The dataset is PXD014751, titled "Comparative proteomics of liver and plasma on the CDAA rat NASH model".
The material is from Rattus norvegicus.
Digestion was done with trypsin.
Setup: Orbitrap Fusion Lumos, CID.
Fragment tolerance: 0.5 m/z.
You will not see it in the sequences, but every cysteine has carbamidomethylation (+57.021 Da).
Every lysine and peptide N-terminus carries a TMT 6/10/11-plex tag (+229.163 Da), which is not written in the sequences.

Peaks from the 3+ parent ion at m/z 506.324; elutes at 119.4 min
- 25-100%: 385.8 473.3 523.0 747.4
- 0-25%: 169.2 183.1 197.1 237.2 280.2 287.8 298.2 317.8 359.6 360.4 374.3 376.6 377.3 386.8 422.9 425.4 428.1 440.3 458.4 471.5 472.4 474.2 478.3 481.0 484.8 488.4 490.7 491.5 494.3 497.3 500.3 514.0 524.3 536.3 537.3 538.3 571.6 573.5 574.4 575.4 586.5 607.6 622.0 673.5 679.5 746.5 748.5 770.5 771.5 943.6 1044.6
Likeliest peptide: HGIPIPVTPK
Reliability: 0.99
Theoretical neutral mass: 1515.9543 Da; Intensity explained: 84%; From protein: Argininosuccinate synthase (Ass1, P09034); Taxon: Rattus norvegicus; Precursor neutral mass: 1515.950 Da; Termini: one end was not made by the enzyme
Matched peaks:
  237.2 y2++
  287.8 y3++
  317.8 b4++
  374.3 b5++
  385.8 y5++
  422.9 b6++
  472.4 b7++
  473.3 y2
  474.2 y2 13C
  490.7 y7++
  500.3 precursor-H2O+++
  514.0 b8-H2O++
  523.0 b8++
  537.3 b3
  538.3 b3 13C
  574.4 y3
  575.4 y3 13C
  673.5 y4
  747.4 b5
  748.5 b5 13C
  770.5 y5
  771.5 y5 13C
  943.6 b7
  1044.6 b8